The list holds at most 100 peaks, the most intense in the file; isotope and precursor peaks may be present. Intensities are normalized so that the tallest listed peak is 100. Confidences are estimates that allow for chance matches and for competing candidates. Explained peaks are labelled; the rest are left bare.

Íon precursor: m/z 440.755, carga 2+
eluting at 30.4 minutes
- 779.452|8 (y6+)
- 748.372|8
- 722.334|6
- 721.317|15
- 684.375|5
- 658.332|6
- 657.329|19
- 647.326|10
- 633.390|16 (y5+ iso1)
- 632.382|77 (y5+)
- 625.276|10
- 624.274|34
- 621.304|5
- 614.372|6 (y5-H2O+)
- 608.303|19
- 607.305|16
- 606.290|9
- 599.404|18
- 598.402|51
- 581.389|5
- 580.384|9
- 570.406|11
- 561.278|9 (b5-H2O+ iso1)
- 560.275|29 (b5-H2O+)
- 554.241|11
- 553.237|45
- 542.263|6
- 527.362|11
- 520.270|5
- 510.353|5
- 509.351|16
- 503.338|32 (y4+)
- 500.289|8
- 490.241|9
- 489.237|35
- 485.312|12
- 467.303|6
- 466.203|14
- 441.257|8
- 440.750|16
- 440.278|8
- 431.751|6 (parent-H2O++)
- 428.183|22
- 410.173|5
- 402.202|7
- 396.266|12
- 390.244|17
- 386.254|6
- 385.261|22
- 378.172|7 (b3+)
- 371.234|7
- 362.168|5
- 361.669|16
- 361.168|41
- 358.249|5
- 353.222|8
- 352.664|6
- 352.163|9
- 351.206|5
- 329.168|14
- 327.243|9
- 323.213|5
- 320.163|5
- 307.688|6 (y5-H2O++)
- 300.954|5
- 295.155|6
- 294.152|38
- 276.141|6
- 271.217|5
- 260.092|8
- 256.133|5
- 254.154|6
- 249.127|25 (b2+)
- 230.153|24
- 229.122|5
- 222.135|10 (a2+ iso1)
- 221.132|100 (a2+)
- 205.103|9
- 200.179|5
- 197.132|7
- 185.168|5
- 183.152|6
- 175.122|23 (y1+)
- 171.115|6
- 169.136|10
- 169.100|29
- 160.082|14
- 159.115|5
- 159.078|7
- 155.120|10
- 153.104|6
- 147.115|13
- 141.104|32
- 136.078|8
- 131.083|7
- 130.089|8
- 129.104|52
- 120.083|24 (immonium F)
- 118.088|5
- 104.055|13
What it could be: {"TFELSKR": "95%"}
Calculated mass: 879.4814 Da | Precursor neutral mass: 879.495 Da | Residues the ladder does not order: L4-K6
Likely also present: KVVISAPASGDM[Oxidation]K (3+), giving y1+ 147.115, y2+ 294.152, b3+ 327.243, y4+ 466.203, b5+ 527.362, y5+ 553.237, b6+ 598.402, y6+ 624.274

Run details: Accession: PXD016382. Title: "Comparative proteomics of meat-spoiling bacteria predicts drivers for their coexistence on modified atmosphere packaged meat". The sample: material: bacterial cells; medium: meat simulation medium; time: exponential growth phase. For digestion, trypsin was used. Note that the data were acquired on Q Exactive HF-X with HCD fragmentation.